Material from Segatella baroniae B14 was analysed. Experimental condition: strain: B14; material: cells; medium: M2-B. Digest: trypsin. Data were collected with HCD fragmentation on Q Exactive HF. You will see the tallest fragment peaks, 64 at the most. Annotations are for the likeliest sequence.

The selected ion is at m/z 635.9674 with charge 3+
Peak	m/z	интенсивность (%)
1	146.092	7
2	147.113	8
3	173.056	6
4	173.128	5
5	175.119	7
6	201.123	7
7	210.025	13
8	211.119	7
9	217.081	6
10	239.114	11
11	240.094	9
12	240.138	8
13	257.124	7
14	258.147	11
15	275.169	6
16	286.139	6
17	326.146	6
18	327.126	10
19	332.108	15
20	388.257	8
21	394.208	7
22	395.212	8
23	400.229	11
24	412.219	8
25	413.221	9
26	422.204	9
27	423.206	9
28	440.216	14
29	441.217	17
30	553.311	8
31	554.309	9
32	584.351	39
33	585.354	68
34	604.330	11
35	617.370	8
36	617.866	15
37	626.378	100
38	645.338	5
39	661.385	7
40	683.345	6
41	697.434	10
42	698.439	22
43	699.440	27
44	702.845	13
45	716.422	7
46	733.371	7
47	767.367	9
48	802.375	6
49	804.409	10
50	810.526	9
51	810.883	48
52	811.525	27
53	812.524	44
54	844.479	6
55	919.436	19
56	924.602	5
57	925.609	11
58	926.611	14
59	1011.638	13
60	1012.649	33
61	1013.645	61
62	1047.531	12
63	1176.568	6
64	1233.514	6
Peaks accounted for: y1 +K at 147.113, y2 +Q at 275.169, y3 +L at 388.257, y5 +TD at 604.330, y6 +E at 733.371, y7 +A at 804.409, y8 +D at 919.436, y9 +K at 1047.531, y10 +E at 1176.568, y11(2+) +L at 645.338, y12(2+) +D at 702.845, y13(2+) +E at 767.367, y14(2+) +S at 810.883, b2 +DG at 173.056, b3 +L at 286.139, y14-NH3(2+) at 802.375, a3 at 258.147, internal-SED at 332.108
Peptide call: DGLSEDLEKDAETDLQK (confident)
Mods: none
Elemental formula: C78H128N20O35
Error: -2.5 ppm
Intensity explained: 22%
Backbone bonds with an ion: 14 of 16
Protein: Ribosome-recycling factor (frr, D8DZX2)
Protein positions: 147-163
Protein's organism: Segatella baroniae